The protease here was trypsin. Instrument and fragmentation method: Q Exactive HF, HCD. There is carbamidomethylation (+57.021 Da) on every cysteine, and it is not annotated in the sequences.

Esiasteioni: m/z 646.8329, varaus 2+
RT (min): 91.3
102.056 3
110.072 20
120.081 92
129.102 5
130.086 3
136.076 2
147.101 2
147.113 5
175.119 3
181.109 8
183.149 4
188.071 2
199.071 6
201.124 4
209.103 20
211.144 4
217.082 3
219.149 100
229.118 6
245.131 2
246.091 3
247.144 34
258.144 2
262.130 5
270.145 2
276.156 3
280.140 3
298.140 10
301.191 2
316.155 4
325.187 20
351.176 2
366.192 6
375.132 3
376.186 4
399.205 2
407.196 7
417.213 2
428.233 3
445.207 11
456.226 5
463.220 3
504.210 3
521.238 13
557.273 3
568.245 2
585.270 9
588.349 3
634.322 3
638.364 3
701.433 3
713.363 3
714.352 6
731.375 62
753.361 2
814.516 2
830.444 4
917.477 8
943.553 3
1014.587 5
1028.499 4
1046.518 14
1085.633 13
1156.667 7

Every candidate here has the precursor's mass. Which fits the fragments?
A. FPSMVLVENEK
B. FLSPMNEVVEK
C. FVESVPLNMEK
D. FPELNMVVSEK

The answer is C. Counting the matched b and y ions gives 3 for A, 2 for B, 13 for C and 3 for D.

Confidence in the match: 99%
What each peak is: {"147.113": "y(1) +K", "276.156": "y(2) +E", "407.196": "y(3) +M", "521.238": "y(4) +N", "634.322": "y(5) +L", "731.375": "y(6) +P", "366.192": "y(6)^2", "830.444": "y(7) +V", "917.477": "y(8) +S", "1046.518": "y(9) +E", "247.144": "b(2) +FV", "376.186": "b(3) +E", "463.220": "b(4) +S", "129.102": "y(1)-H2O", "130.086": "y(1)-NH3", "258.144": "y(2)-H2O", "504.210": "y(4)-NH3", "713.363": "y(6)-H2O", "714.352": "y(6)-NH3", "1028.499": "y(9)-H2O", "445.207": "b(4)-H2O", "219.149": "a(2)", "183.149": "PL-CO internal", "199.071": "ES-H2O internal", "201.124": "VE-CO internal", "211.144": "PL internal", "217.082": "ES internal", "229.118": "VE internal", "246.091": "NM internal", "325.187": "PLN internal", "375.132": "NME internal", "456.226": "PLNM internal", "585.270": "PLNME internal", "102.056": "imm. E", "120.081": "imm. F"}
Probable second peptide in the scan: HAAAELLGALATR (2+, m/z 647.37): y(1) 175.119, b(2) 209.103, b(3) 280.140, b(4) 351.176, y(6) 588.349, y(7) 701.433, y(8) 814.516, y(9) 943.553, y(10) 1014.587, y(11) 1085.633, y(12) 1156.667